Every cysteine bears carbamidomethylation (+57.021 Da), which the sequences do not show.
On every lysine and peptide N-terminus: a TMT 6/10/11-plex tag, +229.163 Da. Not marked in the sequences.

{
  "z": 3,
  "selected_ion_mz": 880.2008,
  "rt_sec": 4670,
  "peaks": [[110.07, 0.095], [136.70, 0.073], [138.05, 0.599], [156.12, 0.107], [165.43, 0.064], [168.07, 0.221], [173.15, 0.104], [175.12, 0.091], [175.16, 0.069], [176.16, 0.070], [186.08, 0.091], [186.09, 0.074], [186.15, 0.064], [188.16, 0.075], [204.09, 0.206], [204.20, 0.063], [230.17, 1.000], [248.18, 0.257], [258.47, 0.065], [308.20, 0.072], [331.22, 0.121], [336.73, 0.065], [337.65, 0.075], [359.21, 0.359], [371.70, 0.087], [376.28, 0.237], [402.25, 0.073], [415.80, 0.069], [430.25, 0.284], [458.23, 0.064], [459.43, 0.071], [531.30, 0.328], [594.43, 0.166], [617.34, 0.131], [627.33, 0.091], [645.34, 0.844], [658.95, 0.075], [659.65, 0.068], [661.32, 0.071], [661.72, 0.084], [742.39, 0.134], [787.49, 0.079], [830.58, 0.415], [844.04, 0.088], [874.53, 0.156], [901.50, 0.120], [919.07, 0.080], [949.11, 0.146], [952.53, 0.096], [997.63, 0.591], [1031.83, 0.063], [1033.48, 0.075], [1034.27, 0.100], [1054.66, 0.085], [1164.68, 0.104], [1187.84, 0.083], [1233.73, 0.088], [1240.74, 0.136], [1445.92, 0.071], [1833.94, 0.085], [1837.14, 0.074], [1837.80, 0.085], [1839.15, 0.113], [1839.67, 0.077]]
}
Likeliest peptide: EATNPPIIQEEKPKK (99%)
Modifications: only the fixed ones
Chemical formula: C108[13C]16H208N24[15N]4O33
Calculated mass: 2637.5877 Da
Precursor mass error: -2.7 ppm
Bonds covered: 12 of 14
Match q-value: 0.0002
Protein match: Protein disulfide-isomerase A3 (Pdia3, P27773)
Location: 483-497
Species: Mus musculus
Order not fixed by the main ion series: P6-I7, P13-K14
Labelled peaks: 230.17 [tag ion] | 308.20 [internal-PPI] | 331.22 [a1] | 359.21 [b1] | 376.28 [y1] | 402.25 [a2] | 415.80 [y3++] | 430.25 [b2] | 531.30 [b3] | 594.43 [y4++] | 617.34 [a4] | 627.33 [b4-H2O] | 645.34 [b4] | 658.95 [y5++] | 742.39 [b5] | 787.49 [y7++] | 830.58 [y3] | 844.04 [y8++] | 874.53 [parent-NH3+++] | 949.11 [y10++] | 952.53 [b7] | 997.63 [y11++] | 1054.66 [y12++] | 1187.84 [y4] | 1445.92 [y6]

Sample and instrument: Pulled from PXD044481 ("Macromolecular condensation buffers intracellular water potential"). Taxon: Mus musculus. Recorded for this sample: material: primary lung fibroblasts; tmt channels: control, hypoosmotic, hyperosmotic, low temperature, high temperature (duplicates) mixed in one run. Protease used: trypsin. Instrument: Q Exactive; fragmentation: HCD.